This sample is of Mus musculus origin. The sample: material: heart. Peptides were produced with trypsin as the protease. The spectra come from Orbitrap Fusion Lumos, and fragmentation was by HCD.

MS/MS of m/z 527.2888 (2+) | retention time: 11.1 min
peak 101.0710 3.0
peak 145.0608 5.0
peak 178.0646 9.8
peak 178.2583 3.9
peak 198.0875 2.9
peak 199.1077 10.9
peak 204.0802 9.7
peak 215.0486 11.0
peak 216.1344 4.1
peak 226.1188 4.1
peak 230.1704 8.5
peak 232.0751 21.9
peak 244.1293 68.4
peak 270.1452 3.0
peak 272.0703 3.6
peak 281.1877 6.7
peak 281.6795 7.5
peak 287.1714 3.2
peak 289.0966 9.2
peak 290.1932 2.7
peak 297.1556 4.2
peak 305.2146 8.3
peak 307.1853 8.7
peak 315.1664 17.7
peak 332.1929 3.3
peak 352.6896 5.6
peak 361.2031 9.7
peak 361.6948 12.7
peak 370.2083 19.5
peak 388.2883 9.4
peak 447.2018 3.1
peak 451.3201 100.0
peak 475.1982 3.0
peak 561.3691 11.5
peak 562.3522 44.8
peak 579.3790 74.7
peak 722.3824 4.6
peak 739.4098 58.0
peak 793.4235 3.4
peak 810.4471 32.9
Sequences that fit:
- SGVAC[Carbamidomethyl]QK[TMTpro] (high, 98%)
Modified residues: carbamidomethylation on C5 and a TMTpro tag on K7
Calculated monoisotopic mass: 1052.5609 Da
Precursor mass error: +2.0 ppm
Share of listed intensity explained: 78%
Bonds covered: 5 of 6
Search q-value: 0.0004
Species: Mus musculus
Stretches of unproven order: S1-G2
Peak identities:
peak 101.0710 3.0 = Q immonium
peak 145.0608 5.0 = b2
peak 178.0646 9.8 = unassigned
peak 178.2583 3.9 = unassigned
peak 198.0875 2.9 = unassigned
peak 199.1077 10.9 = unassigned
peak 204.0802 9.7 = AC[Carbamidomethyl]-CO internal
peak 215.0486 11.0 = unassigned
peak 216.1344 4.1 = a3
peak 226.1188 4.1 = b3-H2O
peak 230.1704 8.5 = unassigned
peak 232.0751 21.9 = AC[Carbamidomethyl] internal
peak 244.1293 68.4 = b3
peak 270.1452 3.0 = unassigned
peak 272.0703 3.6 = unassigned
peak 281.1877 6.7 = unassigned
peak 281.6795 7.5 = unassigned
peak 287.1714 3.2 = a4
peak 289.0966 9.2 = C[Carbamidomethyl]Q internal
peak 290.1932 2.7 = unassigned
peak 297.1556 4.2 = b4-H2O
peak 305.2146 8.3 = whole tag
peak 307.1853 8.7 = unassigned
peak 315.1664 17.7 = b4
peak 332.1929 3.3 = unassigned
peak 352.6896 5.6 = unassigned
peak 361.2031 9.7 = unassigned
peak 361.6948 12.7 = unassigned
peak 370.2083 19.5 = unassigned
peak 388.2883 9.4 = unassigned
peak 447.2018 3.1 = a5
peak 451.3201 100.0 = y1
peak 475.1982 3.0 = b5
peak 561.3691 11.5 = y2-H2O
peak 562.3522 44.8 = y2-NH3
peak 579.3790 74.7 = y2
peak 722.3824 4.6 = y3-NH3
peak 739.4098 58.0 = y3
peak 793.4235 3.4 = y4-NH3
peak 810.4471 32.9 = y4